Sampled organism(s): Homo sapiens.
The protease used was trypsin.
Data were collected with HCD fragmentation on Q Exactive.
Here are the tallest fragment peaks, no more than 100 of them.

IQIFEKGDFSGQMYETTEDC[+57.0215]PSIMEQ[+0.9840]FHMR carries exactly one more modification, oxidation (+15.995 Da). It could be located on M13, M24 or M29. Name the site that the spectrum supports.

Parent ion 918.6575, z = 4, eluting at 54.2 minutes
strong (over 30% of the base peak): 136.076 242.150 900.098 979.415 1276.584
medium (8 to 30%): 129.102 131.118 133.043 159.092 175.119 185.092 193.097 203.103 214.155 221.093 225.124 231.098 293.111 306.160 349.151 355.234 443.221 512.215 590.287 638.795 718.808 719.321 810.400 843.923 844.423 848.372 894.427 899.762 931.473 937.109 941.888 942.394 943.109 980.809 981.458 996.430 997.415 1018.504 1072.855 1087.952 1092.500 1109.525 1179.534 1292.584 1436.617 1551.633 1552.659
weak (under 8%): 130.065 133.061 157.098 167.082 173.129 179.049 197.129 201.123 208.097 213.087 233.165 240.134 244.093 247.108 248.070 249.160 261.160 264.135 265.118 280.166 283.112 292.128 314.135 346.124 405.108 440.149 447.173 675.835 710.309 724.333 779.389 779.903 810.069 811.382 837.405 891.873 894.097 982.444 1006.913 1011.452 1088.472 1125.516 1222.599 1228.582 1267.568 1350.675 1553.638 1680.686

Result: site M13, IQIFEKGDFSGQM[+15.9949]YETTEDC[+57.0215]PSIMEQ[+0.9840]FHMR. M13, not M24, is consistent with y_10^2 at 638.795, y_7 at 979.415 and y_10 at 1276.584. Modification at M13 explains y_6 at 848.372, y_7 at 979.415 and y_10 at 1276.584; modification at M29 does not.

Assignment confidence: near certain
Peak annotations: imm(C(cam)) at 133.043; imm(Y) at 136.076; internal-PS-28 at 157.098; internal-PS-18 at 167.082; internal-SI-28 at 173.129; y_1 at 175.119; internal-PS at 185.092; internal-SI at 201.123; internal-TT at 203.103; internal-ET-18 at 213.087; a_2 at 214.155; b_2-17 at 225.124; internal-ET at 231.098; internal-IF-28 at 233.165; b_2 at 242.150; internal-IF at 261.160; internal-YE-28 at 265.118; internal-FSG at 292.128; internal-YE at 293.111; y_2 at 306.160; internal-TED at 346.124; b_3 at 355.234; internal-EDC[+57.0215] at 405.108; internal-M[+15.9949]YE at 440.149; y_3 at 443.221; internal-TTED at 447.173; y_4 at 590.287; y_10^2 at 638.795; b_12^2 at 675.835; y_11^2 at 718.808; y_5 at 719.321; y_6 at 848.372; y_15^2 at 941.888; y_15^2 13C at 942.394; y_7 at 979.415; y_16-18^2 at 997.415; y_17^2 at 1087.952; y_8 at 1092.500; y_9 at 1179.534; b_11 at 1222.599; y_10 at 1276.584; b_12 at 1350.675; y_11 at 1436.617; y_12 at 1551.633; y_13 at 1680.686